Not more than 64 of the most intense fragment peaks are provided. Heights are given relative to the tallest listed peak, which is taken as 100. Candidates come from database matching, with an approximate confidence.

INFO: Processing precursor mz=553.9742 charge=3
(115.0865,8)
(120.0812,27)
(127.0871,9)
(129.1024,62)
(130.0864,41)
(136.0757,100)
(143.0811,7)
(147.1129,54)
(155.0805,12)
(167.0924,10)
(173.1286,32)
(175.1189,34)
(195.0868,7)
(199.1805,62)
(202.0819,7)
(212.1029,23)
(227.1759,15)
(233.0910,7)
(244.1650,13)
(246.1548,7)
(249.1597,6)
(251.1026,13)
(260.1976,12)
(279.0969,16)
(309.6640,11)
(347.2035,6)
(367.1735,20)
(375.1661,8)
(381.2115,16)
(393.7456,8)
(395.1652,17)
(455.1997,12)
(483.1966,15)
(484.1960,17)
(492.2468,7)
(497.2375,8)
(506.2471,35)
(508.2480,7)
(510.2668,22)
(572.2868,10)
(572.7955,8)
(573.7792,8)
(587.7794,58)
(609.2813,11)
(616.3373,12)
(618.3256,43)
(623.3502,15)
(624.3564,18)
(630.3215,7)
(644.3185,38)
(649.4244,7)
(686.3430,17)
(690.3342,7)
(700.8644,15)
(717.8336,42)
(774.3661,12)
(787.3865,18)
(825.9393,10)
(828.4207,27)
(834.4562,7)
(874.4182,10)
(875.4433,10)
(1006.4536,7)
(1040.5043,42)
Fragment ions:
| m/z | ion |
|---|---|
| 120.0812 | b2-NH3++ |
| 129.1024 | y1-H2O |
| 130.0864 | y1-NH3 |
| 136.0757 | imm Y |
| 147.1129 | y1 |
| 260.1976 | y2 |
| 393.7456 | y6++ |
| 497.2375 | b9-H2O++ |
| 506.2471 | b9++ |
| 587.7794 | b10++ |
| 644.3185 | b11++ |
| 649.4244 | y5 |
| 686.3430 | b6 |
| 700.8644 | b12++ |
| 787.3865 | b7 |
| 874.4182 | b8 |
Interpretation: RVVSEDTSHYILIK
Probability correct: 99%
Precursor error: +1.0 ppm | Protein: DNA excision repair protein ERCC-5 (ERCC5, P28715) | Taxon: Homo sapiens | Precursor neutral mass: 1658.901 Da | Order not shown by the fragments: R1-D6

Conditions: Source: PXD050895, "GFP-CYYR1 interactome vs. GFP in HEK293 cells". Source species: Homo sapiens. Experimental condition: strain: HEK293; material: cell lysate; extract: GFP-Trap affinity pull-down. The protease here was trypsin. Mass spectrometer: Q Exactive HF-X. Fragmentation method: HCD.